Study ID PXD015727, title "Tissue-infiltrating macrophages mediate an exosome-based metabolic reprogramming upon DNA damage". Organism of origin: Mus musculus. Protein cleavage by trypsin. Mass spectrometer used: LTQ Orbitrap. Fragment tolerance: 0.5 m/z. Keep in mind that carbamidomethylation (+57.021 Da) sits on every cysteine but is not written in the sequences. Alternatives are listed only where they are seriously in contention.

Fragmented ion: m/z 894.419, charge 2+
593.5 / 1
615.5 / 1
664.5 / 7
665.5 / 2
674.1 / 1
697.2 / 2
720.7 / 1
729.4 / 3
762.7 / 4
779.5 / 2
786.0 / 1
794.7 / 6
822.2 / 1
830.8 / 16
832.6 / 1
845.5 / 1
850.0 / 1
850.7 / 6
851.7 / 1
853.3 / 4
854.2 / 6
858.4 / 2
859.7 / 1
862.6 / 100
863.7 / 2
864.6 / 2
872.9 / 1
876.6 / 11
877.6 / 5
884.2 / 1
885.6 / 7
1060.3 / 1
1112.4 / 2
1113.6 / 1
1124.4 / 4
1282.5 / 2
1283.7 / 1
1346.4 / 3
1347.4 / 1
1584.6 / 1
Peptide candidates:
1. SILQSM(ox)GM(ox)EDAFNKGK [0.99]
Explained intensity: 62% | Bonds covered: 5 of 15 | Source protein: Plasminogen activator inhibitor 2, macrophage (Serpinb2, P12388) | Taxon: Mus musculus | Precursor neutral mass: 1786.823 Da | Residues whose order the peaks leave open: S1-I2, L3-Q4, S5-M6, G7-E9, A11-K16
Fragment assignments: y6 = 664.5, y7 = 779.5, y10 = 1112.4, y12 = 1346.4, y14++ = 794.7, b10 = 1124.4, b8-H2O = 862.6, parent-H2O++ = 885.6, y6 iso1 = 665.5, b8-H2O iso1 = 863.7, y12 iso1 = 1347.4